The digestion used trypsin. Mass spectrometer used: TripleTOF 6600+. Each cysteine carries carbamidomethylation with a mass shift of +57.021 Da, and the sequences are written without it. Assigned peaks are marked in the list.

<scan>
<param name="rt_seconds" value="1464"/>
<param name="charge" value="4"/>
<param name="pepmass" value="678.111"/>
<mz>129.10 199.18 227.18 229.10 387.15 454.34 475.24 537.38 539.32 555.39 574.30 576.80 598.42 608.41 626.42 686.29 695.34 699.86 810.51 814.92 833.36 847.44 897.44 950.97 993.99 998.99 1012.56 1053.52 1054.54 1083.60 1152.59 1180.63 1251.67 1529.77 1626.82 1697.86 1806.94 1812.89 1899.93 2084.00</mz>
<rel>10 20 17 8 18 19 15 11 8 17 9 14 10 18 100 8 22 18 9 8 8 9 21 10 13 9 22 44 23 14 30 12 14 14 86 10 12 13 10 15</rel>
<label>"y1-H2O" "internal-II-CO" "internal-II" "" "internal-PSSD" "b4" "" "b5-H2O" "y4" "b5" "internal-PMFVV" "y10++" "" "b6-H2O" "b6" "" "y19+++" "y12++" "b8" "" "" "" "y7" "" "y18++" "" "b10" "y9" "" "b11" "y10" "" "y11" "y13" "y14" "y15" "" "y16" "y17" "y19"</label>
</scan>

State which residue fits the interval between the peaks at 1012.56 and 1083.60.
Measured gap 71.04 versus residue mass 71.04: a match to alanine (A).

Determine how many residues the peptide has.
The peptide is 25 residues long.

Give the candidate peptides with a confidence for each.
1) KVIITAPSSDAPMFVVGVNEDKYTK	very high, 99%

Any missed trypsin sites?
2, after K1 and K22.

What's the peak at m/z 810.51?
It is b8 at m/z 810.51: the first 8 residues (KVIITAPS), charge 1+.

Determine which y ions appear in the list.
y4, y7, y9, y10, y11, y12, y13, y14, y15, y16, y17, y18 and y19.

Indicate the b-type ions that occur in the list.
b4, b5, b6, b8, b10 and b11.